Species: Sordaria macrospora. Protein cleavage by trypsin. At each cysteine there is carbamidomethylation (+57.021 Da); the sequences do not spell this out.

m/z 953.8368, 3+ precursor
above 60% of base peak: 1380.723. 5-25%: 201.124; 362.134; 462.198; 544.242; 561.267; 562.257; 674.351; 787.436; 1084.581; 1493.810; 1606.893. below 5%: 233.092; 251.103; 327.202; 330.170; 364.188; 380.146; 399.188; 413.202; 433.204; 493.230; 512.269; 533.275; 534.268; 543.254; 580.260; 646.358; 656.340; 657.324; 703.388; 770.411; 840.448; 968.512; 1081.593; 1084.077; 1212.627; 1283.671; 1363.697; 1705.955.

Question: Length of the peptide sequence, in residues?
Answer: It has 25 residues.

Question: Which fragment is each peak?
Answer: 703.388: y6, 840.448: y7 +H, 968.512: y8 +Q, 1081.593: y9 +L, 1212.627: y10 +M, 1283.671: y11 +A, 1380.723: y12 +P, 1493.810: y13 +I, 1606.893: y14 +I, 1705.955: y15 +V, 1084.077: y19++, 201.124: b2 +TV, 364.188: b3 +Y, 580.260: b5 +SE, 1363.697: y12-NH3, 433.204: b4-H2O, 562.257: b5-H2O, 233.092: internal-YS-H2O, 251.103: internal-YS, 327.202: internal-NVI, 362.134: internal-YSE-H2O, 380.146: internal-YSE, 462.198: internal-PSYN, 493.230: internal-YSEL, 561.267: internal-PSYNV, 674.351: internal-PSYNVI, 1084.581: y19++ 13C

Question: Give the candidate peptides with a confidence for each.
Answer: TVYSELPSYNVIIPAMLQHGIMNLR, probability 0.99

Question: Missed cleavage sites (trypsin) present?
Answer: Missed cleavages: none.

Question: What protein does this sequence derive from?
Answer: DNA ligase (SMACR_05315, A0A8S8ZWK2), residues 482 to 506.